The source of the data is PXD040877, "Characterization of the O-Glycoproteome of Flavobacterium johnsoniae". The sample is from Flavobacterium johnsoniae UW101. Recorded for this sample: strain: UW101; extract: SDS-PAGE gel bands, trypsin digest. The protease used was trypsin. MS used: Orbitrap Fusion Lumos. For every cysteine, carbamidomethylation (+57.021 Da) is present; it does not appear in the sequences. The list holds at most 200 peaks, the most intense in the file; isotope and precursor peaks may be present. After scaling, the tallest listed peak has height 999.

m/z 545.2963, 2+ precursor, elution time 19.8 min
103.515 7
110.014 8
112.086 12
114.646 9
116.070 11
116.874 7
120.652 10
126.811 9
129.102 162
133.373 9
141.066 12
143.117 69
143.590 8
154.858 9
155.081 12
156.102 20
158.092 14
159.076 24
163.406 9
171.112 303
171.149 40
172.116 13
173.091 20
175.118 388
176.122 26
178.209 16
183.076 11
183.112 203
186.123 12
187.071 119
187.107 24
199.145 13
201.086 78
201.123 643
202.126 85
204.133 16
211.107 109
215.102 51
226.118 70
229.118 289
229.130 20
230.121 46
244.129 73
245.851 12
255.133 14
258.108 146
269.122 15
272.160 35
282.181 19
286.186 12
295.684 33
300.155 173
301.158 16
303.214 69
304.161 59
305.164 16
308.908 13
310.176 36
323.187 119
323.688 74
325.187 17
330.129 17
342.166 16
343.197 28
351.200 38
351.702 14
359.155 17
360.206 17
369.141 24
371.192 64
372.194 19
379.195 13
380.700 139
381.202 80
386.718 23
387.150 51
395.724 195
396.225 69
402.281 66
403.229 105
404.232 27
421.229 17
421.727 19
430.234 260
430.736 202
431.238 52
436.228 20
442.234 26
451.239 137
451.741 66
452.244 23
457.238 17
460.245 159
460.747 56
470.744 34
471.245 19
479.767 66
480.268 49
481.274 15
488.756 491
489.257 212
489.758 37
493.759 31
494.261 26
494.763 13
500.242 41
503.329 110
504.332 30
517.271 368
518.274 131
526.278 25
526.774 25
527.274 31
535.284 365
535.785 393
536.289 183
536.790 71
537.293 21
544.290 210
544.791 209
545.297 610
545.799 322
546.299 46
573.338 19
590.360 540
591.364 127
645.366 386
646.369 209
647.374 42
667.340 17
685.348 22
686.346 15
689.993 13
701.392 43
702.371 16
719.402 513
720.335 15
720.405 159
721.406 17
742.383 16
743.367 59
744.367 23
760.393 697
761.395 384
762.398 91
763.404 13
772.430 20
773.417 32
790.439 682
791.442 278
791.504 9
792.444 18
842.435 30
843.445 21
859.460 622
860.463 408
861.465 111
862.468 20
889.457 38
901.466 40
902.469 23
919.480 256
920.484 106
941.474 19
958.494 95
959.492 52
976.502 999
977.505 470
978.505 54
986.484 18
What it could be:
* IGEAESTVKR - 99%
Bonds covered: 9 of 9 | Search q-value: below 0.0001 | Taxon: Flavobacterium johnsoniae | Neutral mass: 1088.578 Da
Annotated peaks:
mz,ion
175.118,y1 +R
303.214,y2 +K
402.281,y3 +V
503.329,y4 +T
590.360,y5 +S
295.684,y5++
719.402,y6 +E
360.206,y6++
790.439,y7 +A
395.724,y7++
919.480,y8 +E
460.245,y8++
976.502,y9 +G
488.756,y9++
171.112,b2 +IG
300.155,b3 +E
371.192,b4 +A
158.092,y1-NH3
286.186,y2-NH3
573.338,y5-NH3
701.392,y6-H2O
702.371,y6-NH3
351.200,y6-H2O++
772.430,y7-H2O
773.417,y7-NH3
386.718,y7-H2O++
901.466,y8-H2O
451.239,y8-H2O++
958.494,y9-H2O
143.117,a2
272.160,a3
343.197,a4
545.297,p++
159.076,internal GE-CO
173.091,internal EA-CO
183.076,internal EA-H2O
183.112,internal TV-H2O
187.071,internal GE
201.086,internal EA
201.123,internal TV
258.108,internal GEA
330.129,internal EAE
387.150,internal GEAE
112.086,Imm-R-NH3
172.116,b2 isotope
176.122,y1 isotope
202.126,internal TV isotope
301.158,b3 isotope
351.702,y6-H2O++ isotope
372.194,b4 isotope
396.225,y7++ isotope
451.741,y8-H2O++ isotope
452.244,y8-H2O++ 2nd isotope
460.747,y8++ isotope
489.257,y9++ isotope
489.758,y9++ 2nd isotope
504.332,y4 isotope
545.799,p++ isotope
546.299,p++ 2nd isotope
591.364,y5 isotope
720.405,y6 isotope
721.406,y6 2nd isotope
791.442,y7 isotope
792.444,y7 2nd isotope
902.469,y8-H2O isotope
920.484,y8 isotope
959.492,y9-H2O isotope
977.505,y9 isotope
978.505,y9 2nd isotope
Looks chimeric with: EVVDKNVER (2+), giving b2 229.118, y2 304.161, y3 403.229, y4 517.271, y5 645.366, b6 685.348, y6 760.393, y7 859.460